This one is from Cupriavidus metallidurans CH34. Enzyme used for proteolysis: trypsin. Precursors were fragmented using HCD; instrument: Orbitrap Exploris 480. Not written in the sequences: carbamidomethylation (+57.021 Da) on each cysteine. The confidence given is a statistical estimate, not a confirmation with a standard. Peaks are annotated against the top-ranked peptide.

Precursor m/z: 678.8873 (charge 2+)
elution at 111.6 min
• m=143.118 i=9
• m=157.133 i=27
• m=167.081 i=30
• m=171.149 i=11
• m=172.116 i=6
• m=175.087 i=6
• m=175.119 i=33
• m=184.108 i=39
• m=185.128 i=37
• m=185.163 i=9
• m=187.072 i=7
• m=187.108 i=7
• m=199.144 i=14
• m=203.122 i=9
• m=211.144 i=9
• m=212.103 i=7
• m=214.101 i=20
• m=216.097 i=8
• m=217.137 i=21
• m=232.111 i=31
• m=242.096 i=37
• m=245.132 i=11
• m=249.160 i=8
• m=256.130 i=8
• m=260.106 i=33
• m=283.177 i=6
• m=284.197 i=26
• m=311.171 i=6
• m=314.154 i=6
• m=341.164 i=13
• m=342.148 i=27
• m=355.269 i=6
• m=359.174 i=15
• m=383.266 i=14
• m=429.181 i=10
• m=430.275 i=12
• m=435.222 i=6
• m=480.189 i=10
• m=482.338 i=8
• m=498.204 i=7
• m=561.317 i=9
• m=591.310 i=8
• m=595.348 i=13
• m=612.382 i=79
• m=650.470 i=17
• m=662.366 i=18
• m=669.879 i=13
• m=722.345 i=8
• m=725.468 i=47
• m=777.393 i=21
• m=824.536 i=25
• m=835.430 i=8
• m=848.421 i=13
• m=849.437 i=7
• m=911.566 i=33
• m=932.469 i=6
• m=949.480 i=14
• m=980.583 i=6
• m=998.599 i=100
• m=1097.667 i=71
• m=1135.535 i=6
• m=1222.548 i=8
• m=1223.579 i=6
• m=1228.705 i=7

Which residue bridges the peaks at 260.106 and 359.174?
Between the peaks lies a gap of 99.068, matching valine (V), for which the residue mass is 99.068.

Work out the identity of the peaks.
y1 at 175.119; y5 at 612.382; y6 at 725.468; y7 at 824.536; y8 at 911.566; y9 at 998.599; y10 at 1097.667; y11 at 1228.705; b2 at 260.106; b3 at 359.174; y9-H2O at 980.583; b2-H2O at 242.096; b3-H2O at 341.164; b3-NH3 at 342.148; b4-NH3 at 429.181; a2 at 232.111; precursor-H2O++ at 669.879; int. VS at 187.108; int. LP at 211.144

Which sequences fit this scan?
QMVSSVLPLLNR, 0.99

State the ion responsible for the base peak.
The ion at m/z 998.599 is y9, corresponding to the last 9 residues (SSVLPLLNR), charge 1+.

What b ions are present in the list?
b2 and b3.

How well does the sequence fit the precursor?
The error is +0.4 ppm, given a calculated m/z of 678.8870.

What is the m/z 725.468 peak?
m/z 725.468 = y6; the last 6 residues (LPLLNR), charge 1+.